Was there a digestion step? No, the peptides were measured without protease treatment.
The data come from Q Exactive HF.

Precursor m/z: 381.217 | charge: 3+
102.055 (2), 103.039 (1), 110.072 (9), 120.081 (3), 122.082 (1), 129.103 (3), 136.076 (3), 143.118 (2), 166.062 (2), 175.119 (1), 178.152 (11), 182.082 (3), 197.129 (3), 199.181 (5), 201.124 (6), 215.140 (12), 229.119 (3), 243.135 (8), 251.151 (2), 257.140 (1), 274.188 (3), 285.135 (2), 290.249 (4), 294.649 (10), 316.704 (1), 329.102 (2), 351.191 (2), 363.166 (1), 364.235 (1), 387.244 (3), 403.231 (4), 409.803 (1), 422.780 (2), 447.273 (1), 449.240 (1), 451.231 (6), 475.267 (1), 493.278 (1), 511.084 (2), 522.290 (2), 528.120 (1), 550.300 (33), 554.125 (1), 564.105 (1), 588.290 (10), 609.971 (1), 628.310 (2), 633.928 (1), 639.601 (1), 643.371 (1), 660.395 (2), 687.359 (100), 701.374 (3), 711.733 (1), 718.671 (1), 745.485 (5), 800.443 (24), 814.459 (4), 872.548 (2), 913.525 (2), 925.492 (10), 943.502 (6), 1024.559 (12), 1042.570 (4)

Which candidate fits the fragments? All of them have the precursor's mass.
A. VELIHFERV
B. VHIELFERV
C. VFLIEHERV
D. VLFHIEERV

Option A. In terms of matched b and y ions, the counts are 9 for A, 5 for B, 4 for C and 4 for D.

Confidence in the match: 99%
Peaks accounted for: 102.055 [imm E]; 110.072 [imm H]; 120.081 [imm F]; 201.124 [a2]; 215.140 [internal-EL-CO]; 229.119 [b2]; 243.135 [internal-EL]; 251.151 [internal-IH]; 257.140 [internal-HF-CO]; 274.188 [y2]; 285.135 [internal-HF]; 364.235 [internal-LIH]; 403.231 [y3]; 493.278 [internal-ELIH]; 550.300 [y4]; 687.359 [y5]; 800.443 [y6]; 913.525 [y7]; 1024.559 [b8]; 1042.570 [y8]